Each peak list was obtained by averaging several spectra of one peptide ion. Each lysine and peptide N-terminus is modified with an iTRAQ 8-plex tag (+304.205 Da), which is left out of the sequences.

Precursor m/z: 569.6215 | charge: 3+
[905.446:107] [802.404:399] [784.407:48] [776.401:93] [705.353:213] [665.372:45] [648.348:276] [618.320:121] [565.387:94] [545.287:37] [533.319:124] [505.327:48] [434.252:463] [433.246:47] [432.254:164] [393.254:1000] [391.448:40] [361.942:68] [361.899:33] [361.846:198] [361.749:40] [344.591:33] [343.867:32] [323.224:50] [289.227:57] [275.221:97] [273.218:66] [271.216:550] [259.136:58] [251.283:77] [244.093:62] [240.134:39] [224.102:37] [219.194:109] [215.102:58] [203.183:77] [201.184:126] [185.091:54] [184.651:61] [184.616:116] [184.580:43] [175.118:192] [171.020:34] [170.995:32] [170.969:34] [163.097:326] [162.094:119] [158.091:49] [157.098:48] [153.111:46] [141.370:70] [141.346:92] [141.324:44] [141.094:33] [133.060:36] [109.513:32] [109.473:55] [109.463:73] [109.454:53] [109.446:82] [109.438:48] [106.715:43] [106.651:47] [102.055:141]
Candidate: EVDQEPSGEGVTR
Conf.: 99%
Mods: only the fixed ones
Monoisotopic mass: 1705.8426 Da
Intensity explained: 35%
Bonds covered: 9 of 12
Organism: Arabidopsis thaliana
Order taken from the database: G8-E9, G10-T12
Matched peaks: y1 175.118 | y4 432.254 | y6 618.320 | y7 705.353 | y8 802.404 | b1 434.252 | b2 533.319 | b3 648.348 | b4 776.401 | b5 905.446 | y1-NH3 158.091 | y2-NH3 259.136 | a2 505.327 | int. GEG 244.093 | Imm-E 102.055

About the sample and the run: The sample material stems from Arabidopsis thaliana. Ions fragmented via HCD.